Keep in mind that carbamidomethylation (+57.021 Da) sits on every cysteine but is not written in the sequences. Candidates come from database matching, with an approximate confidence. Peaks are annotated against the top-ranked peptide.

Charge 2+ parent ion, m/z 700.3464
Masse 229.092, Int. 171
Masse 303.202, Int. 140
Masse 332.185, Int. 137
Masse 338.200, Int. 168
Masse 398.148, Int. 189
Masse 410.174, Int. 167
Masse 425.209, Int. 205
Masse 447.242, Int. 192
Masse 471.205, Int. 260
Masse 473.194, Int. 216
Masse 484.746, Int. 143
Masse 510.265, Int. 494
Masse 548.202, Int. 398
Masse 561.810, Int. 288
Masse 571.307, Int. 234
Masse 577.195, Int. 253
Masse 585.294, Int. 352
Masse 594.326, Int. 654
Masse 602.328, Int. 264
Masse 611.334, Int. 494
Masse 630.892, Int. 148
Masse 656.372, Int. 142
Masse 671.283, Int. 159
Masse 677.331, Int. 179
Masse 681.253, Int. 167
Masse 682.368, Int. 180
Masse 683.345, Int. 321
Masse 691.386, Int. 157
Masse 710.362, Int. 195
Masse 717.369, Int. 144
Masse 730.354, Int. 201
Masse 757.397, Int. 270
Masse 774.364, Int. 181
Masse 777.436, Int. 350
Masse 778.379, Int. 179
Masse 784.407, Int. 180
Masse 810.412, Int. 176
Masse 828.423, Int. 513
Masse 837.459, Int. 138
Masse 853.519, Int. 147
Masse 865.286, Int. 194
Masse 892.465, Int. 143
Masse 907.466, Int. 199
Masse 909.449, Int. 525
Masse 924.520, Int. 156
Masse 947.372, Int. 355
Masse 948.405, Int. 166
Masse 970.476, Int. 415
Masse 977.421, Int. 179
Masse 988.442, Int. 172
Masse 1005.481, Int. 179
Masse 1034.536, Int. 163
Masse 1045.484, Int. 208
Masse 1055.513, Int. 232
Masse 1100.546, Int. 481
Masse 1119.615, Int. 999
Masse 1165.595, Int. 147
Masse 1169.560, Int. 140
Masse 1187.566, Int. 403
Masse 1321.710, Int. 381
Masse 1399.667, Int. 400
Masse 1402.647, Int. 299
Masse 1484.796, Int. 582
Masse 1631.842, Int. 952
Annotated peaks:
| m/z | ion |
|---|---|
| 303.202 | y3 |
| 594.326 | y6 |
| 757.397 | y7 |
| 828.423 | y8 |
| 473.194 | b4 |
| 810.412 | y8-18 |
Candidates, best first:
- DLEDVAYGFSGVK | 90%
Modifications: none | Calculated mass: 1398.6667 Da | Explained intensity: 11% | Bond coverage: 5 of 12 | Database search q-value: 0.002 | Protein match: Ribonuclease Y (rny, A5FNQ7) | Taxon: Flavobacterium johnsoniae | Neutral mass: 1398.678 Da | Order not fixed by the main ion series: D1-D4, G8-S10, G11-K13

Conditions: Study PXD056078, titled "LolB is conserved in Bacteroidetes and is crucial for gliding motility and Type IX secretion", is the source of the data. The sample comes from Flavobacterium johnsoniae. The digestion used trypsin. Instrument for these spectra: timsTOF Pro.